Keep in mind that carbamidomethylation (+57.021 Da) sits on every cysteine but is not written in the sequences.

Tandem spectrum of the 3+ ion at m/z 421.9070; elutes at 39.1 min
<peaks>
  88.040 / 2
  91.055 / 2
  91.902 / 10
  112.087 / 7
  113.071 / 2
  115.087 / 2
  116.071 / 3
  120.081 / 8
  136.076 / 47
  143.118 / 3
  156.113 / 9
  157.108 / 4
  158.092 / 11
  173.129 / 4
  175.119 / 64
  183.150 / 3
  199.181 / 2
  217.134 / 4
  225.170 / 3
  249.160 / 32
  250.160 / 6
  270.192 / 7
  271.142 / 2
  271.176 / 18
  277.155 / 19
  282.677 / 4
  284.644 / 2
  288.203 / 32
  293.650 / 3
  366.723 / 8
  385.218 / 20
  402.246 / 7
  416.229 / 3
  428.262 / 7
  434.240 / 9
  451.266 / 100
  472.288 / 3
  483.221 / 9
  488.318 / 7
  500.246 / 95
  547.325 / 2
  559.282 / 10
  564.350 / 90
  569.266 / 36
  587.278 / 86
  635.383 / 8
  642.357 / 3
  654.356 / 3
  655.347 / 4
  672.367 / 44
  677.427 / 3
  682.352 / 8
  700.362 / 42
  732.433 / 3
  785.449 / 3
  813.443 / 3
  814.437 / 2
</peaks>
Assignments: 88.04 imm. D, 112.09 imm. R-NH3, 136.08 imm. Y, 157.11 y1-H2O, 158.09 y1-NH3, 175.12 y1, 249.16 LY-CO internal, 270.19 b2, 271.18 y2-NH3, 277.16 LY internal, 282.68 y4 2+, 288.20 y2, 385.22 b3, 416.23 p-NH3 3+, 434.24 y3-NH3, 451.27 y3, 483.22 b4-NH3, 500.25 b4, 547.33 y4-NH3, 559.28 a5, 564.35 y4, 569.27 b5-H2O, 587.28 b5, 672.37 a6, 677.43 y5, 682.35 b6-H2O, 700.36 b6, 785.45 a7, 813.44 b7
Leading candidate: RLDDSLLYLR
Assignment confidence: confident, 99%
Also possible: none in contention
Modifications: none
Mass error: +0.7 ppm
Matched intensity: 87%
Cleavages seen: 8 of 9
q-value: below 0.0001
Organism: Homo sapiens
Measured neutral mass: 1262.699 Da
Residues whose order the peaks leave open: R1-L2

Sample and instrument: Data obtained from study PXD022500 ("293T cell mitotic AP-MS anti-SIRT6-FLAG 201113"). Sample from Homo sapiens. Protease for the digest: trypsin. MS/MS on Q Exactive HF, fragmentation by HCD.